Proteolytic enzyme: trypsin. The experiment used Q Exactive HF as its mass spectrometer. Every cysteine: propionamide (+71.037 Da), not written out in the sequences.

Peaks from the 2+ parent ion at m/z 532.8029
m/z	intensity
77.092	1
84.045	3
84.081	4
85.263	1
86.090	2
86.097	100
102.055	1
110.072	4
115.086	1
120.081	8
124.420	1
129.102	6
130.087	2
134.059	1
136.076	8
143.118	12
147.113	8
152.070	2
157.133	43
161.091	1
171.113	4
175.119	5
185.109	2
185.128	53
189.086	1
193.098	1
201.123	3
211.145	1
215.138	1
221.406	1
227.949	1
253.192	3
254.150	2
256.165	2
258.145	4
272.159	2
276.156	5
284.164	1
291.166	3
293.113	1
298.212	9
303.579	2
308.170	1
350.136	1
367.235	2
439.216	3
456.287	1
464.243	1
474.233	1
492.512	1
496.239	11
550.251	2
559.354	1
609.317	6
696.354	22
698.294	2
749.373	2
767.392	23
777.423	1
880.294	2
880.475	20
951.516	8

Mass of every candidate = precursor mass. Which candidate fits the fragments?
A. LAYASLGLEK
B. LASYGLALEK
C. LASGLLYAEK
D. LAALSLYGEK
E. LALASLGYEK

Best fit: E
Matching b and y ions: 6 for A, 6 for B, 6 for C, 10 for D and 12 for E.

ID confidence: near certain
Ion assignments:
mz,ion
84.05,Imm-E-H2O
84.08,Imm-K-NH3
86.10,Imm-L/I
102.06,Imm-E
129.10,y1-H2O+
130.09,y1-NH3+
136.08,Imm-Y
143.12,internal-LG-CO
147.11,y1+
157.13,a2+
171.11,internal-LG
185.13,b2+
201.12,internal-SL
254.15,internal-LAS-H2O
256.17,internal-ALA
258.15,y2-H2O+
272.16,internal-LAS
276.16,y2+
293.11,internal-YE
298.21,b3+
350.14,internal-GYE
439.22,y3+
456.29,b5+
496.24,y4+
609.32,y5+
696.35,y6+
749.37,y7-H2O+
767.39,y7+
880.48,y8+
951.52,y9+